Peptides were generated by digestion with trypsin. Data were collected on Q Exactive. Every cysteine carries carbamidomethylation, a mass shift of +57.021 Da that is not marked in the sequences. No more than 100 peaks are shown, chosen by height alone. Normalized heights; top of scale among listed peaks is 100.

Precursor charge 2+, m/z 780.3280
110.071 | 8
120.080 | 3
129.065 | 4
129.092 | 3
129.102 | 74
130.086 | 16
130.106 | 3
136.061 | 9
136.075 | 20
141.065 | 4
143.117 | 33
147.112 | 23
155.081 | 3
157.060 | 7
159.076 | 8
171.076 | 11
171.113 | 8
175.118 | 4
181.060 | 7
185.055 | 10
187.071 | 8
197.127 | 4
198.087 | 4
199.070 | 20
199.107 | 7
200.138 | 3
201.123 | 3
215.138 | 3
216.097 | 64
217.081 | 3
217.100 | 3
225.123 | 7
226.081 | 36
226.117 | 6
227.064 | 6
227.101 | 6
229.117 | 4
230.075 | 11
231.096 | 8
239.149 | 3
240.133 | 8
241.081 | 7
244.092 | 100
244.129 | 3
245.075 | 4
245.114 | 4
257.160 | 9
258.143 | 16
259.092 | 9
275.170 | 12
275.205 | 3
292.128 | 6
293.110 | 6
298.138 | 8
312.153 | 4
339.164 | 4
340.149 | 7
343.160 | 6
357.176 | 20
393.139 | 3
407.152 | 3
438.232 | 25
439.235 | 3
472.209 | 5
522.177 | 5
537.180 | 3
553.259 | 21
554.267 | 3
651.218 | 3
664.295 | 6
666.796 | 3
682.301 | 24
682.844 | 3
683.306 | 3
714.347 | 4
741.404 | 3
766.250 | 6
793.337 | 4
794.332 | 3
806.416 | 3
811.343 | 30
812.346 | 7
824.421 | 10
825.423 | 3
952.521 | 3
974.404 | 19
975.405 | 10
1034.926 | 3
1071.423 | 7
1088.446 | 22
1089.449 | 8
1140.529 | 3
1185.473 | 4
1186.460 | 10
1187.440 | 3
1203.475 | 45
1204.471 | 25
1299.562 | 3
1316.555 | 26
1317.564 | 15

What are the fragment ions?
147.112 y1+ +K
275.170 y2+ +Q
438.232 y3+ +Y
553.259 y4+ +D
682.301 y5+ +E
811.343 y6+ +E
974.404 y7+ +Y
1088.446 y8+ +N
1203.475 y9+ +D
1316.555 y10+ +I
244.092 b2+ +NE
357.176 b3+ +I
129.102 y1-H2O+
130.086 y1-NH3+
257.160 y2-H2O+
258.143 y2-NH3+
664.295 y5-H2O+
793.337 y6-H2O+
1071.423 y8-NH3+
1185.473 y9-H2O+
226.081 b2-H2O+
227.064 b2-NH3+
339.164 b3-H2O+
340.149 b3-NH3+
216.097 a2+
201.123 internal-ID-CO
217.081 internal-ED-CO
229.117 internal-ID
230.075 internal-DN
231.096 internal-EE-CO
241.081 internal-EE-H2O
245.075 internal-ED
259.092 internal-EE
292.128 internal-YQ
293.110 internal-YE
343.160 internal-IDN
393.139 internal-DNY
407.152 internal-NYE
522.177 internal-DNYE
537.180 internal-YEED
136.075 imm Y
130.106 y1-H2O+ iso1
217.100 a2+ iso1
439.235 y3+ iso1
554.267 y4+ iso1
683.306 y5+ iso1
812.346 y6+ iso1
975.405 y7+ iso1
1089.449 y8+ iso1
1204.471 y9+ iso1
1317.564 y10+ iso1

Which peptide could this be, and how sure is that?
NEIDNYEEDYQK (prob. 99%)

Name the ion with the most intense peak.
m/z 244.092 = b2+; the first 2 residues (NE), charge 1+.